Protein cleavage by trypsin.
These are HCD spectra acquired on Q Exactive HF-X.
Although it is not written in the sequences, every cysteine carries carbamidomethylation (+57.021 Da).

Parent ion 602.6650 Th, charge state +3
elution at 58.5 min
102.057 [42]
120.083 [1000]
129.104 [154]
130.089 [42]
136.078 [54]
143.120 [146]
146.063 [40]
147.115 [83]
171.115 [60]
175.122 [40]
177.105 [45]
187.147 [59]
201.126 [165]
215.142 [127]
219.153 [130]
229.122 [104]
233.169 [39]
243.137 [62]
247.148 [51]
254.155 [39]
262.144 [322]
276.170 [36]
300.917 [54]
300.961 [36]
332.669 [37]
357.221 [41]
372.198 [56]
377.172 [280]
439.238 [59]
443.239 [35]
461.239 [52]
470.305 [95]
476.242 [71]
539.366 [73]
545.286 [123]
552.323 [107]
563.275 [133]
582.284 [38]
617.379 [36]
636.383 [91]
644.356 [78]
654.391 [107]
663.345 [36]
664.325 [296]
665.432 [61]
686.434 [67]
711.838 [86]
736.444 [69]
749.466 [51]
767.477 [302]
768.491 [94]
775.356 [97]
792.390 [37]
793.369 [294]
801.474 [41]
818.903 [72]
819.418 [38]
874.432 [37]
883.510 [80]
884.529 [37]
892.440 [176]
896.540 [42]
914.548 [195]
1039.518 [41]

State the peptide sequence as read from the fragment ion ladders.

Precursor: m/z 602.6650; charge: 3+; neutral mass: 1804.973 Da.

y series, read from the C-terminus, starting from water plus a proton (19.018):
y1 147.115: +128.097 = K
y2 262.144: +115.029 = D
y3 377.172: +115.028 = a mass that would fit D
y4 476.242: +99.070 = V
y5 563.275: +87.033 = S
y6 664.325: +101.050 = T
y7 793.369: +129.044 = E
y8 892.440: +99.071 = V
y9 1039.518: +147.078 = F
End of the y ladder to MH+: 766.46 = a gap, left open

b series, N-terminal end first, starting from the mass of a proton (1.007):
b2 229.122: +228.115 = a gap (could be D + L/I, or E + V, in either order)
b3 357.221: +128.099 = K
b4 470.305: +113.084 = L/I
b6 654.391: +184.086 = a gap (could be P + S, in either order)
b7 767.477: +113.086 = L/I
b8 914.548: +147.071 = F

What the steps support is <228.115>KL<184.086>LFVETSV<115.028>DK; they leave the rest open. Any L could be I.

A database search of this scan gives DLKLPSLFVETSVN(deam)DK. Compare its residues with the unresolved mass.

228.115: DL, 228.111 by calculation
184.086: PS, 184.085 by calculation
115.028: N(deam), 115.027 by calculation
The whole peptide comes to 1804.946 Da, against 1804.973 measured.

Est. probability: 0.99
Peak annotations: 147.115: y1 +K, 262.144: y2 +D, 377.172: y3 +N(deam), 476.242: y4 +V, 563.275: y5 +S, 664.325: y6 +T, 332.669: y6^2, 793.369: y7 +E, 892.440: y8 +V, 1039.518: y9 +F, 229.122: b2 +DL, 357.221: b3 +K, 470.305: b4 +L, 654.391: b6 +PS, 767.477: b7 +L, 914.548: b8 +F, 129.104: y1-H2O, 130.089: y1-NH3, 775.356: y7-H2O, 874.432: y8-H2O, 636.383: b6-H2O, 749.466: b7-H2O, 896.540: b8-H2O, 201.126: a2, 219.153: int(FV-CO), 247.148: int(FV), 102.057: imm(E), 120.083: imm(F)